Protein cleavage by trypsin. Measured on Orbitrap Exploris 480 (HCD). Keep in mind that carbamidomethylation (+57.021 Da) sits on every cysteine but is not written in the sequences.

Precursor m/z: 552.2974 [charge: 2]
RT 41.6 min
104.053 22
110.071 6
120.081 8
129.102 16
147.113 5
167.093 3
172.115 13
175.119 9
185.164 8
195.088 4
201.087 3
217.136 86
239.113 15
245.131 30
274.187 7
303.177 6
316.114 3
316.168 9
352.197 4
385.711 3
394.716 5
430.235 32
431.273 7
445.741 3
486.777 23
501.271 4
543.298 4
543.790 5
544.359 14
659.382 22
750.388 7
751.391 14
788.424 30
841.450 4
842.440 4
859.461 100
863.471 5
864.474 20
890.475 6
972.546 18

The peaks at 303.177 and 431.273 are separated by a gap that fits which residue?
The residue mass of lysine (K) is 128.095, which matches the gap of 128.096.

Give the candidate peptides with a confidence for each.
MLAEDLKQR
Confidence in the match: very strong
Alternative assignments: none

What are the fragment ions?
104.05 -> M immonium | 175.12 -> y1 | 201.09 -> int(AE) | 217.14 -> a2 | 245.13 -> b2 | 303.18 -> y2 | 316.11 -> int(AED) | 316.17 -> b3 | 385.71 -> y6-H2O²⁺ | 394.72 -> y6²⁺ | 430.24 -> y7²⁺ | 431.27 -> y3 | 486.78 -> y8²⁺ | 544.36 -> y4 | 659.38 -> y5 | 788.42 -> y6 | 841.45 -> y7-H2O | 842.44 -> y7-NH3 | 859.46 -> y7 | 972.55 -> y8

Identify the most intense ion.
m/z 859.461: y7, the last 7 residues (AEDLKQR), charge 1+.

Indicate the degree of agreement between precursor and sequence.
The mass error is -0.2 ppm, as the calculated m/z is 552.2975.

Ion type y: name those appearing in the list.
y1, y2, y3, y4, y5, y6, y7 and y8.